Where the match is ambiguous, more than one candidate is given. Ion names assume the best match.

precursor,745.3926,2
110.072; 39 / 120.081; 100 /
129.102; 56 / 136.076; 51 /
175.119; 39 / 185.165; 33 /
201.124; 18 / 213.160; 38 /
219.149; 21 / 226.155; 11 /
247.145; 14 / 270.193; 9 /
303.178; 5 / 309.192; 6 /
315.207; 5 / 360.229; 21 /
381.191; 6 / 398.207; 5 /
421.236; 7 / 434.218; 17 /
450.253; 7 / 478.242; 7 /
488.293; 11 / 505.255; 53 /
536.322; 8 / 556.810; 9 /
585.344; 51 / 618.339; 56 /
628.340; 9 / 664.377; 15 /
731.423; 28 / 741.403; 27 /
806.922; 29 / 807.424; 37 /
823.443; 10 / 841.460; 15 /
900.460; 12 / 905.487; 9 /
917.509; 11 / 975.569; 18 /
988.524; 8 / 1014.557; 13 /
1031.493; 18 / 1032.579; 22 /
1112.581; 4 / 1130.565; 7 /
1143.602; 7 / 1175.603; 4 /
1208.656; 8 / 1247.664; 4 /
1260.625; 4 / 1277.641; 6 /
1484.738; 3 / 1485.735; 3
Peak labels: 488.293 y4, 585.344 y5, 900.460 y8, 1031.493 y9, 1130.565 y10, 1277.641 y11, 213.160 b2, 360.229 b3, 129.102 y1-H2O, 1260.625 y11-NH3, 185.165 a2, 120.081 imm(F)
Peptide call: LVFVMEGEPPMLK (prob. 99%)
Mods: none | Calculated monoisotopic mass: 1488.7720 Da | Error: -0.9 ppm | Explained intensity: 34% | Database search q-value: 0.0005 | From protein: Flap endonuclease GEN homolog 1 (Gen1, Q8BMI4) | Position in protein: 70-82 | Measured neutral mass: 1488.771 Da | Order not fixed by the main ion series: L1-V2, E6-E8, P10-K13
Probable second peptide in the scan: KPGDLSDELRISLGMPVGPNAHKVPPPWLIAMQR, charge 5, m/z 744.80; its peaks: 175.119 y1, 226.155 b2, 303.178 y2, 398.207 b4, 434.218 y3, 505.255 y4, 618.339 y5, 731.423 y6, 917.509 y7, 1014.557 y8

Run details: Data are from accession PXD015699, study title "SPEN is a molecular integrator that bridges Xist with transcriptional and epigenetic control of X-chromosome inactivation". The sample was sourced from Mus musculus. The sample: material: nuclear extract; extract: GFP-trap immunoprecipitate. Enzyme used for proteolysis: trypsin. Fragment spectra were generated by HCD and measured on Q Exactive HF-X.